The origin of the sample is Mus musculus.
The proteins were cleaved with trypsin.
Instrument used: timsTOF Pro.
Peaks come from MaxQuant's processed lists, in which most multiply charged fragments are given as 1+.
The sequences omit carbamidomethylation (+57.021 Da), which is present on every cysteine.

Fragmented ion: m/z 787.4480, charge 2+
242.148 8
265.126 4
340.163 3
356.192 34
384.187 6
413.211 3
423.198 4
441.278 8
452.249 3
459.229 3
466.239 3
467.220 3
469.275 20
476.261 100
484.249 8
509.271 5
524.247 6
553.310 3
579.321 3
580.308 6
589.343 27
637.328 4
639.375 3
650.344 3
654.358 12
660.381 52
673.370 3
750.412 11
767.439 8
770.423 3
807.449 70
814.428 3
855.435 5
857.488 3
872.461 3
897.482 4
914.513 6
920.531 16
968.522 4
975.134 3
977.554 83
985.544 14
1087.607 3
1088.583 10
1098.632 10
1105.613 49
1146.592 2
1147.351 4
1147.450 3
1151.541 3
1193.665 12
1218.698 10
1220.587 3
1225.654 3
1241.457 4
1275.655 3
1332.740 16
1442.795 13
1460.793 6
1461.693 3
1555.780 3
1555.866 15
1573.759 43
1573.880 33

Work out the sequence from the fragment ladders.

The precursor has m/z 787.4480 and charge 2+, which gives a neutral mass of 1572.881 Da.

y fragments, read from the C-terminus, starting with one water and one proton (19.018):
y 476.261: +457.243 = an unresolved gap
y 589.343: +113.082 = L/I
y 660.381: +71.038 = A
y 807.449: +147.068 = F
y 920.531: +113.082 = L/I
y 977.554: +57.023 = G
y 1105.613: +128.059 = Q
y 1218.698: +113.085 = L/I
y 1332.740: +114.042 = N
y 1460.793: +128.053 = Q
Going from the last y ion to the whole peptide (MH+): 113.10 = L/I

b ladder from the N-terminus, baseline proton = 1.007:
b2 242.148: +241.141 = tentatively L/I + Q, order unknown
b3 356.192: +114.044 = N
b4 469.275: +113.083 = L/I
b6 654.358: +185.083 = tentatively A + N, or G + Q, order unknown
b7 767.439: +113.081 = L/I
b8 914.513: +147.074 = F
b9 985.544: +71.031 = A
b10 1098.632: +113.088 = L/I
Between the last b ion and the whole peptide (MH+ - H2O): 457.25 = an unresolved gap

Result: LQNLQGLFAL(457.243 Da), incomplete where a mass is shown. Any L could be I.

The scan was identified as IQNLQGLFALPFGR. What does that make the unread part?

457.243: PFGR, 457.244 by calculation
Total: 1572.878 Da calculated, 1572.881 Da from the precursor.

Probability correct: 0.99
Ion assignments: 476.26 y4, 589.34 y5 +L, 660.38 y6 +A, 807.45 y7 +F, 920.53 y8 +L, 977.55 y9 +G, 1105.61 y10 +Q, 553.31 y10++, 1218.70 y11 +L, 1332.74 y12 +N, 1460.79 y13 +Q, 242.15 b2 +IQ, 356.19 b3 +N, 469.28 b4 +L, 654.36 b6 +QG, 767.44 b7 +L, 914.51 b8 +F, 985.54 b9 +A, 1098.63 b10 +L, 459.23 y4-NH3, 1088.58 y10-NH3, 452.25 b4-NH3, 579.32 b5-H2O, 580.31 b5-NH3, 637.33 b6-NH3, 750.41 b7-NH3, 897.48 b8-NH3, 968.52 b9-NH3, 441.28 a4, 1573.88 precursor, 413.21 internal NLQG, 484.25 internal QNLQ